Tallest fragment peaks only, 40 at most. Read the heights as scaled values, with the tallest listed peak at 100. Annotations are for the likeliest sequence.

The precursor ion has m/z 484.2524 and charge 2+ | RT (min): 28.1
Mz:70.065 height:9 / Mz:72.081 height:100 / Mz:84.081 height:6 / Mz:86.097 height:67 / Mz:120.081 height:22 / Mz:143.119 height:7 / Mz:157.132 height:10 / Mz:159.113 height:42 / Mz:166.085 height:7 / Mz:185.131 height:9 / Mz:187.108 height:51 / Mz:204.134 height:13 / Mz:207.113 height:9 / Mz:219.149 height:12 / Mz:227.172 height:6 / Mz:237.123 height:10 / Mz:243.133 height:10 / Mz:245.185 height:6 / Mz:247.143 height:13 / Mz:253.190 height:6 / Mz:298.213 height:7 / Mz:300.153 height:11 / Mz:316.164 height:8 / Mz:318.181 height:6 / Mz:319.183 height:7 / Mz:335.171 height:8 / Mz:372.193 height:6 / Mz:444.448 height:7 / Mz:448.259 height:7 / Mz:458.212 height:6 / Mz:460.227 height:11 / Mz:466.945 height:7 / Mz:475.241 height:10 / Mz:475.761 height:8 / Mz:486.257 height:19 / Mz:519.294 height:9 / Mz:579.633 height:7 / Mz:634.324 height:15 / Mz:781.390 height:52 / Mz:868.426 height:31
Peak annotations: y2 (204.13), y3 (335.17), y4 (448.26), y5 (519.29), y6 (634.32), y7 (781.39), y8 (868.43), b2 (187.11), b3-H2O (316.16), a2 (159.11), precursor-H2O²⁺ (475.24), int DAI (300.15), immonium V (72.08), immonium K-NH3 (84.08), immonium L/I (86.10), immonium F (120.08)
Shortlist: {"VSFDAIMGK": "90%"}
Chemical formula: C43H70N10O13S
Theoretical neutral mass: 966.4845 Da
Error: +6.0 ppm
Share of listed intensity explained: 69%
Bond coverage: 7 of 8
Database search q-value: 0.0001
From protein: Trigger factor (tig, G4T2I7)
Protein positions: 422-430
Order not fixed by the main ion series: G8-K9

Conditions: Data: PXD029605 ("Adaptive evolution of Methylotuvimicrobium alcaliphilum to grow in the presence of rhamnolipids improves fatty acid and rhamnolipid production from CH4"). The sample was taken from Methylotuvimicrobium alcaliphilum 20Z. Recorded for this sample: material: cells; medium: Pi medium with methane. The peptides come from proteins digested with trypsin. The instrument used was 6550 iFunnel Q-TOF LC/MS.